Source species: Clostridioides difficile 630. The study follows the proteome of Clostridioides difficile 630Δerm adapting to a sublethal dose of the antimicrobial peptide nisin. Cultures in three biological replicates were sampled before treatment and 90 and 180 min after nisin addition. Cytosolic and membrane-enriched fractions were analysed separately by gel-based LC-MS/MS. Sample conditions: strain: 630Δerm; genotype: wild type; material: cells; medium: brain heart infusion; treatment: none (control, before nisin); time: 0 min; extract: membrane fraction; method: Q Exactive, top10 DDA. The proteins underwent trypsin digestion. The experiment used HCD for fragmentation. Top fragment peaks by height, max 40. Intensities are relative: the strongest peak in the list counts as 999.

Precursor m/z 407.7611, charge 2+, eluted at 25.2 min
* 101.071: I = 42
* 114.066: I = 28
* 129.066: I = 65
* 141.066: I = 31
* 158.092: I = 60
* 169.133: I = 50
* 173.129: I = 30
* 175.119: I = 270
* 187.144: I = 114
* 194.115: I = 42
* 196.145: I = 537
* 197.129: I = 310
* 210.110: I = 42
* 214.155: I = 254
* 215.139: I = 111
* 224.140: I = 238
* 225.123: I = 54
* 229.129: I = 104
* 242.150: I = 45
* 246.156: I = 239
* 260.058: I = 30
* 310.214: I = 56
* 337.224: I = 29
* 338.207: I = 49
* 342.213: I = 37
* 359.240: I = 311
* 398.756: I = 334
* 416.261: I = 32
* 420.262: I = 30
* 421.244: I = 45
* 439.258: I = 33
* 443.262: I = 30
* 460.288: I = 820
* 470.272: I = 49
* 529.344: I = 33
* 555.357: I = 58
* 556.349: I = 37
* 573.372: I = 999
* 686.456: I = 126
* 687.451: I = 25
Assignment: QLLTIAR
Confidence: 0.99
Competing matches: -
Modifications: none | Monoisotopic mass: 813.5072 Da | Order not fixed by the main ion series: none
Assignments: 101.071: a1; 158.092: y1-NH3; 175.119: y1; 187.144: internal LT-CO; 197.129: internal LT-H2O; 214.155: a2; 215.139: internal LT; 224.140: b2-H2O; 225.123: b2-NH3; 229.129: y2-NH3; 242.150: b2; 246.156: y2; 337.224: b3-H2O; 338.207: b3-NH3; 342.213: y3-NH3; 359.240: y3; 398.756: precursor-H2O(2+); 439.258: b4-NH3; 443.262: y4-NH3; 460.288: y4; 555.357: y5-H2O; 556.349: y5-NH3; 573.372: y5; 686.456: y6